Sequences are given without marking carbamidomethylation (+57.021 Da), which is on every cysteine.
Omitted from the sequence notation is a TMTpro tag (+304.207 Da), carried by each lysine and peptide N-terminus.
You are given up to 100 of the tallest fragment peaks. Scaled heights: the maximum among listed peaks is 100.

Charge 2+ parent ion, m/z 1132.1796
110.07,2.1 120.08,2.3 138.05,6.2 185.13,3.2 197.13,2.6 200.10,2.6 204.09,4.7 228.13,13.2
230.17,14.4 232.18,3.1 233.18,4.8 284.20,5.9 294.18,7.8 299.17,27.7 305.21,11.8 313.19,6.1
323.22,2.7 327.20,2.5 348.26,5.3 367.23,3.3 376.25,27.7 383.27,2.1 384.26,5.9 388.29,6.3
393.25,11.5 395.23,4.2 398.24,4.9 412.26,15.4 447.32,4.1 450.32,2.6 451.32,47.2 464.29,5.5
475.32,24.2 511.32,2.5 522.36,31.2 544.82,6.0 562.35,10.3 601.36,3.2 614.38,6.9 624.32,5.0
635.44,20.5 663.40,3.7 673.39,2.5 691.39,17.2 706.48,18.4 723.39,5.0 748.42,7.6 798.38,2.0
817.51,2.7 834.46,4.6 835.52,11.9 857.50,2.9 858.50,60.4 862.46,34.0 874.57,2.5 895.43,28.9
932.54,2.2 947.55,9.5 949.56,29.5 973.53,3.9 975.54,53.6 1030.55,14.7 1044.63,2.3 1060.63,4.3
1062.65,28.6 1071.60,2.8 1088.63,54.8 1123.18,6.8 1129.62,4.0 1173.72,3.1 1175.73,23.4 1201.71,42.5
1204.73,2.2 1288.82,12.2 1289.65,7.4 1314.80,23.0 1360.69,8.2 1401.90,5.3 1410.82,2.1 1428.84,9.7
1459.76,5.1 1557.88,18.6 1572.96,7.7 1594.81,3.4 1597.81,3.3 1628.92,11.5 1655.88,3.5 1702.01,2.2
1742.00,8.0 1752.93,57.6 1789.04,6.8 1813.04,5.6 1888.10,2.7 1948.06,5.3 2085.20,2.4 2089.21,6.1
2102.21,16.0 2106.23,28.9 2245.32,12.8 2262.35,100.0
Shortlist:
1. AVSEGNLLLLNEALAK | very strong
Formula: C89[13C]14H177N21[15N]4O30; Bond coverage: 15 of 15; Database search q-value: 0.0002; Observed mass: 2262.345 Da; Residues the ladder does not order: none
Explained peaks: b8+ (1088.63), b7+ (975.54), y1+ (451.32), b9+ (1201.71), b6+ (862.46), y2+ (522.36), y6+ (949.56), y7+ (1062.65), b1+ (376.25), b2+ (475.32), y8+ (1175.73), b10+ (1314.80), y3+ (635.44), b12+ (1557.88), y4+ (706.48), b4+ (691.39), NL internal (228.13), y9+ (1288.82), y5+ (835.52), intact tag (305.21), b13+ (1628.92), b3+ (562.35), b11+ (1428.84), a7+ (947.55), b14+ (1742.00), y12+ (1572.96), b5+ (748.42), precursor-H2O++ (1123.18), y14+ (1789.04), b15+ (1813.04), y10+ (1401.90), a1+ (348.26), GNLL internal (398.24), a6+ (834.46), a8+ (1060.63), a2+ (447.32), a4+ (663.40), AL internal (185.13), a9+ (1173.72), b8-NH3+ (1071.60), y15+ (1888.10), y5-H2O+ (817.51), b4-H2O+ (673.39), y7-H2O+ (1044.63), y13+ (1702.01), y6-NH3+ (932.54), b11-H2O+ (1410.82)

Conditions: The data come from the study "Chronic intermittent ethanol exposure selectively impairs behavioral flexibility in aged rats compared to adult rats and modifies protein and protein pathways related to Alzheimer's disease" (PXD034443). The sample was sourced from Rattus norvegicus. Recorded for this sample: material: hippocampus; time: young adult (8 weeks old at start); tmt mix: ethanol gavage and water gavage rats; fraction: 8. For digestion, trypsin was used. Source instrument: Q Exactive HF.